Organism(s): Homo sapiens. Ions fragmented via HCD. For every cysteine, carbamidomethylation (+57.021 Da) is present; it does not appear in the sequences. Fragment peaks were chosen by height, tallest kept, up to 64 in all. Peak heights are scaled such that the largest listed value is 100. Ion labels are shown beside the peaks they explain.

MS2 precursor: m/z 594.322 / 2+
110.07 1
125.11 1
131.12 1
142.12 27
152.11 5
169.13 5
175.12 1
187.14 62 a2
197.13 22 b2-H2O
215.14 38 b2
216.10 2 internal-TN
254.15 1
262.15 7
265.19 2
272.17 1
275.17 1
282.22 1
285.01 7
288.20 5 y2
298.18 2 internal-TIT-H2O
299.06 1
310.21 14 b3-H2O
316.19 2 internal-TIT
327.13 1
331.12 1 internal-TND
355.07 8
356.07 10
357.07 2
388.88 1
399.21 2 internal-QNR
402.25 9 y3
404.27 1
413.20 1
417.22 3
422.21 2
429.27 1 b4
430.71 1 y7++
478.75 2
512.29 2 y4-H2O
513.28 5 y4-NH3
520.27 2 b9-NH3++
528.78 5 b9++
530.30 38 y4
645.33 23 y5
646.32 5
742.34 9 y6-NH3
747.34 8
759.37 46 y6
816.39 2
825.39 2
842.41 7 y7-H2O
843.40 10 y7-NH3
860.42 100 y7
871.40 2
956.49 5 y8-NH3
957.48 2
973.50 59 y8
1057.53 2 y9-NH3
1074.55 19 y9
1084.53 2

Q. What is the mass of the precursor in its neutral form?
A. That works out to 1186.629 Da: (m/z − 1.00728) × 2.

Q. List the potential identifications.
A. ITITNDQNRL
Match probability: 99%
Next best: none

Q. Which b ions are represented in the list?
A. b2, b4 and b9.

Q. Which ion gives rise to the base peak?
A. The peak at m/z 860.42 belongs to y7, i.e. the last 7 residues (TNDQNRL), charge 1+.

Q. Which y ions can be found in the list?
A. y2, y3, y4, y5, y6, y7, y8 and y9.